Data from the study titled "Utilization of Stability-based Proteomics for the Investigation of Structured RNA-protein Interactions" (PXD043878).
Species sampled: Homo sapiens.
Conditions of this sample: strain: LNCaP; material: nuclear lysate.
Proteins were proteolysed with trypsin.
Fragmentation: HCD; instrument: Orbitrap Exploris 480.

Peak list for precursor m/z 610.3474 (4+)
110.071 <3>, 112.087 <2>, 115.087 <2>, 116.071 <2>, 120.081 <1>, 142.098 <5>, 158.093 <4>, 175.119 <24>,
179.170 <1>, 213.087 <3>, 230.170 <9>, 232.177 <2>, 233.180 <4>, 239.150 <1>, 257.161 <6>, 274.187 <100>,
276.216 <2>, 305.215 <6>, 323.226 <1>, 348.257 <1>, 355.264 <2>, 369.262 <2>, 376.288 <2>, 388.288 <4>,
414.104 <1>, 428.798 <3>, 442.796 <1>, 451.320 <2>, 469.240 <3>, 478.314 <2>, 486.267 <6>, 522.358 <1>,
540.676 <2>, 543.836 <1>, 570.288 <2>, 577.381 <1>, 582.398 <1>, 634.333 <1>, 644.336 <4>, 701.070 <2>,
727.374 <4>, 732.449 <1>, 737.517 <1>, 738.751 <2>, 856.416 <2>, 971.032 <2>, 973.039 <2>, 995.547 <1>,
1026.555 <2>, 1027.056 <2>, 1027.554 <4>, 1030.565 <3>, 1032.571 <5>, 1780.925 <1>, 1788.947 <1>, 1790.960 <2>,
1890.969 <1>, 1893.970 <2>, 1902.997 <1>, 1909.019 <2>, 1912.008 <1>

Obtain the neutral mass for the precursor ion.
The value is 2437.360 Da, the product of (m/z − 1.00728) and 4.

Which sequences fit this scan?
[TMTpro]-K[TMTpro]FAMK[TMTpro]EM[Oxidation]GTPDVR
Probability: 90%
Also possible: [TMTpro]-K[TMTpro]FAM[Oxidation]K[TMTpro]EMGTPDVR (10%)

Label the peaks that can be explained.
y2 (274.19), y1 (175.12), y2-17 (257.16), y4 (486.27), whole tag (305.22), y1-17 (158.09), y6 (644.34), y7-64 (727.37), int PD (213.09), y4-17 (469.24), b3^2+ (478.31), y5-17 (570.29), y8-64 (856.42), b1^2+ (369.26), imm(R-17) (112.09), b2^2+ (442.80), b4^2+ (543.84), imm(F) (120.08), b1 (737.52)

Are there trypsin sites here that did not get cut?
2 (after K1 and K5).

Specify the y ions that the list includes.
y1, y2, y4 and y6.